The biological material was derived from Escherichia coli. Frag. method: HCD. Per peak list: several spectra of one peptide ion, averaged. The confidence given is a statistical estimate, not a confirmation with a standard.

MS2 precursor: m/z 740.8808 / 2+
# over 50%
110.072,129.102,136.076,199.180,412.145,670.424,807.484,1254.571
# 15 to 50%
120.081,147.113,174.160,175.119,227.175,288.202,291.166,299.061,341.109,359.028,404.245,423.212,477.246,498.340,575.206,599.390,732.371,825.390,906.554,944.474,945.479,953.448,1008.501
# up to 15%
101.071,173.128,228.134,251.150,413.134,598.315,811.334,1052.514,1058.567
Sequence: E(pyro)NDAYVHATPLIR (99%)
Modifications: cyclisation to pyroglutamate on E1
Elemental formula: C66H101N19O20
Calculated mass: 1479.7470 Da
Share of listed intensity explained: 57%
Species: Escherichia coli
Peak labels:
110.072	immonium H
136.076	immonium Y
175.119	y1
199.180	internal LI-CO
227.175	internal LI
288.202	y2
341.109	b3
404.245	y7++
412.145	b4
498.340	y4
575.206	b5
599.390	y5
670.424	y6
732.371	precursor-NH3++
807.484	y7
811.334	b7
906.554	y8